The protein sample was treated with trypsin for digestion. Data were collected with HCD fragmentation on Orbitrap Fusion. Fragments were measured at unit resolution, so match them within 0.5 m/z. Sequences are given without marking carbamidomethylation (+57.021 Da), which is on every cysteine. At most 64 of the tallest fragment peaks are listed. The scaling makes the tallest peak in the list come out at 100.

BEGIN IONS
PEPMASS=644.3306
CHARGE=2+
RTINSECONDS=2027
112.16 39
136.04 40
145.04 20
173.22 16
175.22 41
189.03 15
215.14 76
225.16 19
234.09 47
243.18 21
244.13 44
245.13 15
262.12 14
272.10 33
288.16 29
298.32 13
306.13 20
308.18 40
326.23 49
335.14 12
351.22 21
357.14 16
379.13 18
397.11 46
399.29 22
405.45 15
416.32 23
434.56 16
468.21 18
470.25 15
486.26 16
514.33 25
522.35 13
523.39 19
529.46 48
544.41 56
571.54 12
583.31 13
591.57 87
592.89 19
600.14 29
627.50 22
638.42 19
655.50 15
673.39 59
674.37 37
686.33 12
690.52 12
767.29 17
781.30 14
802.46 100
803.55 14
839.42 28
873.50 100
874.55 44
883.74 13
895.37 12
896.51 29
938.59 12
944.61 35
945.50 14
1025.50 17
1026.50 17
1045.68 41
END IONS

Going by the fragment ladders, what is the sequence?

A precursor at m/z 644.3306 with charge 2+ means a neutral mass of 1286.647 Da.

For the y series, read from the C-terminus and start from water plus a proton (19.018):
y1 175.22: +156.20 = R
y2 288.16: +112.94 = L/I
y3 416.32: +128.16 = K/Q
y4 544.41: +128.09 = K/Q
y5 673.39: +128.98 = E
y6 802.46: +129.07 = E
y7 873.50: +71.04 = A
y8 944.61: +71.11 = A
y9 1045.68: +101.07 = T
Last y ion to MH+: 241.97 = a gap that may be E + L/I, or K/Q + N (this step gives no order)

b series (read from the N-terminus; start 1.007, a proton):
b2 243.18: +242.17 = a gap that may be E + L/I, or K/Q + N (this step gives no order)
b ion 486.26: +243.08 = a gap that may be D + K/Q, or E + N, or G + W, or R + S (this step gives no order)

Reading, N- to C-terminus: <gap 242.17>TAAEE(K/Q)(K/Q)LR (unresolved stretches are given as masses). L = Leu or Ile.

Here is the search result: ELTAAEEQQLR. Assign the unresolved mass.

EL weighs 242.127, for the gap of 242.17.
The whole peptide comes to 1286.647 Da, against 1286.647 measured.

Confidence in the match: 99%
Peak labels: y1 at 175.22, a2 at 215.14, b2-H2O at 225.16, b2 at 243.18, y2 at 288.16, b3-H2O at 326.23, y3-NH3 at 399.29, y3 at 416.32, b5 at 486.26, y9++ at 523.39, y4 at 544.41, y5 at 673.39, y6 at 802.46, y6 13C at 803.55, y7 at 873.50, y7 13C at 874.55, y8 at 944.61, y8 13C at 945.50, y9 at 1045.68